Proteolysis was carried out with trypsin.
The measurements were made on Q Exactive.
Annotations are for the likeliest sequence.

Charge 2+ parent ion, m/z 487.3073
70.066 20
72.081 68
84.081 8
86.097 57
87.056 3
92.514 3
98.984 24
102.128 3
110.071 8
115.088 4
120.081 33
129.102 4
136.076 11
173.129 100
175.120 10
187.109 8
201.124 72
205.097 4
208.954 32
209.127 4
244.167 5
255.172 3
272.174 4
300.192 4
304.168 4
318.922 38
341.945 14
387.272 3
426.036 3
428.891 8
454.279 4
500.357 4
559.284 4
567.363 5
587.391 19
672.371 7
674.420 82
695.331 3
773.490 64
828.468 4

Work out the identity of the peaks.
175.120 -> y1 +R, 387.272 -> y3 +VI, 500.357 -> y4 +L, 587.391 -> y5 +S, 674.420 -> y6 +S, 773.490 -> y7 +V, 201.124 -> b2 +SL, 300.192 -> b3 +V, 173.129 -> a2, 187.109 -> internal-VS, 72.081 -> Imm-V, 86.097 -> Imm-L/I

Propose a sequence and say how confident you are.
SLVSSLVIR
Confidence: 99%
Next best: n/a